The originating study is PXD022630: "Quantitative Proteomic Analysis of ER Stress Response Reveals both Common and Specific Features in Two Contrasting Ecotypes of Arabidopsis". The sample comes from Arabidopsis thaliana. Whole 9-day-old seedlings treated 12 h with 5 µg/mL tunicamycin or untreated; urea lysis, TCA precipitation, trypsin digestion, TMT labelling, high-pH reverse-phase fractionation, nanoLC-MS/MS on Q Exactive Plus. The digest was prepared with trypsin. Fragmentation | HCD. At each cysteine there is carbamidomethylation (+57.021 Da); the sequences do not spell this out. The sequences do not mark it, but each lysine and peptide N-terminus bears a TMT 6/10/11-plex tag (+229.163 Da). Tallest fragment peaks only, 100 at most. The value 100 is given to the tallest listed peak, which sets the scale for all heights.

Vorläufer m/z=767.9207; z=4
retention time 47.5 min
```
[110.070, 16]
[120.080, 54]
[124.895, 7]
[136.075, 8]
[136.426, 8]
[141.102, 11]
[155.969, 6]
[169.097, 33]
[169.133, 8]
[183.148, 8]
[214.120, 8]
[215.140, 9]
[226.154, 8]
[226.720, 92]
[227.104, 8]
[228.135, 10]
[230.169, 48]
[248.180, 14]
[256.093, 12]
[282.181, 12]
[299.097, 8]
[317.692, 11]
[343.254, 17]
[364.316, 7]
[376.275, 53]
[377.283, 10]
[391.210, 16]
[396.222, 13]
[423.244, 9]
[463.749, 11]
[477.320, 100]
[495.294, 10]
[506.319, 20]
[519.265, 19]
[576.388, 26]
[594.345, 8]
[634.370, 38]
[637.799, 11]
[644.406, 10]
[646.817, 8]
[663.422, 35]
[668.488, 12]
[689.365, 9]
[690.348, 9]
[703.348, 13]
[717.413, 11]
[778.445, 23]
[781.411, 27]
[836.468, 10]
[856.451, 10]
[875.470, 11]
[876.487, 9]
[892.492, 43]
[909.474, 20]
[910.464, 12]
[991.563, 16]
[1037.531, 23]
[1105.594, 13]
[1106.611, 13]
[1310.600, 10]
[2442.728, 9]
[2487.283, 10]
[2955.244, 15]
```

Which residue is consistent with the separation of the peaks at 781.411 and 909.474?
A residue mass of 128.059, that of glutamine (Q), matches the observed gap of 128.063.

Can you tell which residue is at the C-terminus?
It is lysine (K).

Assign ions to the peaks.
120.08 (Imm-F), 136.08 (Imm-Y), 141.10 (int(PA-CO)), 169.10 (int(PA)), 214.12 (int(NV)), 215.14 (int(TL)), 228.14 (int(IN)), 230.17 (intact tag), 282.18 (int(PAI)), 343.25 (b(1)), 376.28 (y(1)), 377.28 (y(1) 13C), 396.22 (int(PAIN)), 477.32 (y(2)), 495.29 (int(PAINV)), 506.32 (b(2)), 576.39 (y(3)), 634.37 (b(3)), 663.42 (y(4)), 717.41 (b(4)-CH4SO), 778.45 (y(5)), 781.41 (b(4)), 875.47 (y(6)-NH3), 876.49 (y(6)-NH3 13C), 892.49 (y(6)), 909.47 (b(5)), 910.46 (b(5) 13C), 991.56 (y(7)), 1037.53 (b(6)), 1105.59 (y(8)), 1106.61 (y(8) 13C)

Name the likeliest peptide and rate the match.
LYQM[Oxidation]QQNGTLLFPAINVNDSVTK
Confidence: high

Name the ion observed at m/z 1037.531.
Ion: b(6). m/z: 1037.531. Corresponds to the first 6 residues (LYQMQQ), charge 1+.